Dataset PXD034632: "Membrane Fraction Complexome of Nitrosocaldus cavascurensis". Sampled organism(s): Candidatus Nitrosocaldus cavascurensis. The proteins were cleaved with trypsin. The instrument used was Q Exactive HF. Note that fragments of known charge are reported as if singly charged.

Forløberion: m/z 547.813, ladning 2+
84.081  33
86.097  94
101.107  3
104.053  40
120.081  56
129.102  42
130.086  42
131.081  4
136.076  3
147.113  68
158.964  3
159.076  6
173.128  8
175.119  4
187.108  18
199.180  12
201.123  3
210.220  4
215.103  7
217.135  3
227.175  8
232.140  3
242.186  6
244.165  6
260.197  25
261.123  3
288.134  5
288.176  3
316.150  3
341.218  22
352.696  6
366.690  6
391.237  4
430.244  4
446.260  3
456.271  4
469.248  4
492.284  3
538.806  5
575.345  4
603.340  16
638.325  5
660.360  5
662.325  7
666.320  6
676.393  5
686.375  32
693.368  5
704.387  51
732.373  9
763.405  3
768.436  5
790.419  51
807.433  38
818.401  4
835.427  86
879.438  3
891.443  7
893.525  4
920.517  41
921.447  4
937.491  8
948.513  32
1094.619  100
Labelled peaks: 84.08 imm(K-NH3); 86.10 imm(L/I); 101.11 imm(K); 104.05 imm(M); 120.08 imm(F); 129.10 y1-H2O; 130.09 y1-NH3; 147.11 y1; 242.19 y2-H2O; 260.20 y2; 352.70 b5++; 391.24 y3; 456.27 b3; 492.28 y4; 538.81 prec-H2O++; 575.35 a4; 603.34 b4; 676.39 a5; 686.38 b5-H2O; 704.39 b5; 807.43 a6; 818.40 b6-NH3; 835.43 b6; 920.52 a7; 948.51 b7; 1094.62 prec
ID: RLWFTMLK (prob. 99%)
Formula: C53H83N13O10S
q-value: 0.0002
Protein: ABC-type dipeptide/oligopeptide/nickel transport system, permease component (NCAV_1567, A0A2K5ASW4)
Position in protein: 90-97
Organism: Candidatus Nitrosocaldus
Order taken from the database: R1-W3